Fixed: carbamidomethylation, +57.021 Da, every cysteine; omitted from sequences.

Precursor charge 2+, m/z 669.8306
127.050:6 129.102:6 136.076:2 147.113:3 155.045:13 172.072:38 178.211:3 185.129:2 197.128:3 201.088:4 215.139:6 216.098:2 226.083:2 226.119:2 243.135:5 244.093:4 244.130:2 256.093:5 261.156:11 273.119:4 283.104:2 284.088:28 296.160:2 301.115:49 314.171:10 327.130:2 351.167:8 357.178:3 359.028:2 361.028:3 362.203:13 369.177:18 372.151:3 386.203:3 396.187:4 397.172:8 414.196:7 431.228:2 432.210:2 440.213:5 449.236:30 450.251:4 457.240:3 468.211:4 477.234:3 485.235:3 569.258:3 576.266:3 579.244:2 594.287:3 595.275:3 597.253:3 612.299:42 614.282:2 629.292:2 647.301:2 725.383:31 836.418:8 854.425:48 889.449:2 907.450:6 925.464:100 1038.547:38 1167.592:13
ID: GNELAEIYSTNK
Probability correct: 0.99
Formula: C57H91N15O22 | Calculated mass: 1337.6463 Da | Mass error: +0.3 ppm | Matched intensity: 88% | Bonds covered: 10 of 11 | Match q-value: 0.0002 | Precursor neutral mass: 1337.647 Da
Annotated peaks: {"147.113": "y1", "261.156": "y2", "362.203": "y3", "449.236": "y4", "612.299": "y5", "725.383": "y6", "854.425": "y7", "925.464": "y8", "1038.547": "y9", "1167.592": "y10", "172.072": "b2", "301.115": "b3", "414.196": "b4", "485.235": "b5", "614.282": "b6", "129.102": "y1-H2O", "244.130": "y2-NH3", "431.228": "y4-H2O", "432.210": "y4-NH3", "594.287": "y5-H2O", "595.275": "y5-NH3", "836.418": "y7-H2O", "907.450": "y8-H2O", "155.045": "b2-NH3", "283.104": "b3-H2O", "284.088": "b3-NH3", "396.187": "b4-H2O", "397.172": "b4-NH3", "468.211": "b5-NH3", "597.253": "b6-NH3", "273.119": "a3", "386.203": "a4", "457.240": "a5", "185.129": "int(LA)", "201.088": "int(AE)", "215.139": "int(EL-CO)", "216.098": "int(TN)", "226.083": "int(NE-H2O)", "243.135": "int(EL)", "244.093": "int(NE)", "296.160": "int(ELA-H2O)", "314.171": "int(ELA)", "357.178": "int(NEL)", "477.234": "int(AEIY)", "136.076": "imm(Y)"}

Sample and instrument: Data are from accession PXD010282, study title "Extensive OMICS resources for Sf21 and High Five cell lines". Species in the dataset: Spodoptera frugiperda and Trichoplusia ni. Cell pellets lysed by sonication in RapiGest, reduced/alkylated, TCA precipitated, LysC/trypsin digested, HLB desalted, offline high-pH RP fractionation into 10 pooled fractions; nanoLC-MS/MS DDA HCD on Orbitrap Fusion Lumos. Conditions of this sample: strain: High Five; material: cells; extract: tryptic peptides, high pH reversed-phase prefractionated; method: MaxQuant Andromeda peak list, HCD FTMS. Enzyme used for proteolysis: trypsin. Fragment peaks have been charge-reduced to 1+ wherever their charge could be determined.